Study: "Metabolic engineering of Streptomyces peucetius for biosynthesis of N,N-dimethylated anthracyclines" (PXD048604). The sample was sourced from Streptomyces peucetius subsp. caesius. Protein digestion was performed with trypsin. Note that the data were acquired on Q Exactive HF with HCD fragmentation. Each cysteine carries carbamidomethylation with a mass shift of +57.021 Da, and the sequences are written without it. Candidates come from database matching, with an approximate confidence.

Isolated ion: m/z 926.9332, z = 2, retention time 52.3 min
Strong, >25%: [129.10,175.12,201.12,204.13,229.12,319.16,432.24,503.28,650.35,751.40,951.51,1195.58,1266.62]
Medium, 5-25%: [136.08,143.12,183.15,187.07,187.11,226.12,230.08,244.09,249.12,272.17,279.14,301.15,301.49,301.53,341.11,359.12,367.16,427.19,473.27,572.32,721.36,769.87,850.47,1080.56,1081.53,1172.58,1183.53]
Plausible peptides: {"DLDGGEADETVTFALDGK": "very likely"}
Chemical formula: C78H121N19O33 | Theoretical neutral mass: 1851.8374 Da | Precursor error: +7.8 ppm | Intensity explained: 68% | Protein: Lsr2 family protein (OGH68_20570, A0ABY6IBP0) | Location: 12-29 | Taxon: Streptomyces peucetius | Order not shown by the fragments: D1-L2, D3-E6, G17-K18
Annotation: 204.13 y2, 319.16 y3, 432.24 y4, 503.28 y5, 650.35 y6, 751.40 y7, 850.47 y8, 951.51 y9, 1080.56 y10, 1195.58 y11, 1266.62 y12, 229.12 b2, 129.10 y1-18, 187.11 y2-17, 301.15 y3-18, 201.12 a2, 187.07 internal GE, 230.08 internal DGG, 244.09 internal GGE, 249.12 internal TF, 359.12 internal DGGE